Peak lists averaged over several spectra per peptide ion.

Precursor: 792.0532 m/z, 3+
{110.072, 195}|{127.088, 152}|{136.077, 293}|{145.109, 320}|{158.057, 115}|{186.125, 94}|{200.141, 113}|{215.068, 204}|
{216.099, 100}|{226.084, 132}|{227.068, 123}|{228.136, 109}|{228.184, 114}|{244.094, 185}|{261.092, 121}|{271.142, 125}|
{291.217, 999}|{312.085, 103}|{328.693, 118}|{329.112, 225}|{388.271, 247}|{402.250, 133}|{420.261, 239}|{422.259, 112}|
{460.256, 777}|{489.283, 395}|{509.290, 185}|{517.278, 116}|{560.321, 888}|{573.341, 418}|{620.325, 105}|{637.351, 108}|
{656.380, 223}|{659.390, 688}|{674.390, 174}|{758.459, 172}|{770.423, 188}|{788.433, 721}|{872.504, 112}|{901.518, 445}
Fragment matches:
ion	m/z
y1 +K(itraq4)	291.217
y2 +E	420.261
b3 +(itraq4)-ISD	460.256
b4 +I	573.341
b5 +T	674.390
b6 +N	788.433
b7 +I	901.518
y2-18	402.250
y3-98	489.283
y4-98	560.321
y5-98	659.390
y6-98	758.459
y7-98	872.504
b5-18	656.380
b6-18	770.423
int. NI-28	200.141
int. TN	216.099
int. NI	228.136
int. DQ	244.094
int. ME	261.092
tag ion	145.109
Best match: (itraq4)-ISDITNIMEDQNVVAS(ph)EK(itraq4)
Confidence: almost certain
Other contenders: none found
PTMs: an iTRAQ 4-plex tag on the N-terminus, phosphorylation on S16 and an iTRAQ 4-plex tag on K18

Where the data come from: This sample is of Plasmodium falciparum origin. Ions fragmented via HCD.